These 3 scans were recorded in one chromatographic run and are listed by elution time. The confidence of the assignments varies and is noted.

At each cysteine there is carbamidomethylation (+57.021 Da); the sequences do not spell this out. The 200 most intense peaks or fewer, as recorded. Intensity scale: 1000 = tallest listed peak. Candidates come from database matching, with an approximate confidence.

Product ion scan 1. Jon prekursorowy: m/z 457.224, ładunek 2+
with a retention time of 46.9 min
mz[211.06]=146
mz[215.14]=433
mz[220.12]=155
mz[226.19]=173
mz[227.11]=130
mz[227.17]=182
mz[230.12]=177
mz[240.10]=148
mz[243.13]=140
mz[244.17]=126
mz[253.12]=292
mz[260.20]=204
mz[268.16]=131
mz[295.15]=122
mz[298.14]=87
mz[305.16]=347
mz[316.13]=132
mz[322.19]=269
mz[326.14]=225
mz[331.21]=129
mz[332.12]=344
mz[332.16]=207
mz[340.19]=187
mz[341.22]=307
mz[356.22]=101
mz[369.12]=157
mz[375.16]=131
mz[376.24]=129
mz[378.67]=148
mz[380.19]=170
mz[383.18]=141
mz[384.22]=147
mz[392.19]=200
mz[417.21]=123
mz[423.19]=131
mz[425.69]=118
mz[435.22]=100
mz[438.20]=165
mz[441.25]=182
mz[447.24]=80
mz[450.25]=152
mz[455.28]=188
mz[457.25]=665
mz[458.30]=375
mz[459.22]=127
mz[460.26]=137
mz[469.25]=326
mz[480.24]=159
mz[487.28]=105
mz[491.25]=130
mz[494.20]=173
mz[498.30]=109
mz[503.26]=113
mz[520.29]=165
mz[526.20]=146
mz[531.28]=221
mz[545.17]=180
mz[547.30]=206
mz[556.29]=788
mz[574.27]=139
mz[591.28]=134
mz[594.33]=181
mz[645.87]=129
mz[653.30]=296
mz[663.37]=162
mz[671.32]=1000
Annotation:
671.32  y5
556.29  y4
215.14  a2
305.16  y2-NH3
469.25  y3
653.30  y5-H2O
322.19  y2
243.13  b2
Assignment: ELDSFFR [45%]

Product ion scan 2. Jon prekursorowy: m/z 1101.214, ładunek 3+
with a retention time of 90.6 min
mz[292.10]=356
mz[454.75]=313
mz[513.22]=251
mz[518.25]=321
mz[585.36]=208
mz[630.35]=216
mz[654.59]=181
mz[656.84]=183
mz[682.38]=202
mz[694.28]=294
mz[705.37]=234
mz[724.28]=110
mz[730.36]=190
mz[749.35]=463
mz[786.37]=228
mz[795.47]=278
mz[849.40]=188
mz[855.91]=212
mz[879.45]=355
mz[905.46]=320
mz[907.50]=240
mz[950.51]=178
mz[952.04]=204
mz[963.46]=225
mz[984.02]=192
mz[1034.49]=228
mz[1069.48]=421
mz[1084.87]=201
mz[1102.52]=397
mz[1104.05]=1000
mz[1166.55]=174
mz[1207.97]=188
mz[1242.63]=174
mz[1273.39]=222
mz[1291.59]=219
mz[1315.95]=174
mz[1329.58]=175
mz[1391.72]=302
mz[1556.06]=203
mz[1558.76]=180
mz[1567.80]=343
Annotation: none made
Assignment: no reliable match

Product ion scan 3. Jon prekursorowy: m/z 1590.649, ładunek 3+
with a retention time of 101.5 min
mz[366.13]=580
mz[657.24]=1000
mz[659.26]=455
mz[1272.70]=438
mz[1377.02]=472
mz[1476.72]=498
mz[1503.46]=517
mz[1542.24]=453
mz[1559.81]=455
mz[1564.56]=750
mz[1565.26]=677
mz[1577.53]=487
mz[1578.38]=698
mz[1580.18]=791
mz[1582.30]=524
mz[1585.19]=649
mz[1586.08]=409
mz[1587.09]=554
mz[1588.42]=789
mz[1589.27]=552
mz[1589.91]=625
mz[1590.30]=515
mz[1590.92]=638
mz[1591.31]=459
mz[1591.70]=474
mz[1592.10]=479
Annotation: none made
Assignment: unidentified

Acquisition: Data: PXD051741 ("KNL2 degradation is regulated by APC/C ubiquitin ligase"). Source species: Arabidopsis thaliana. Sample details: extract: IgG bead affinity purification, in-gel tryptic digest. Proteins were digested with trypsin. Mass spectrometer used: maXis.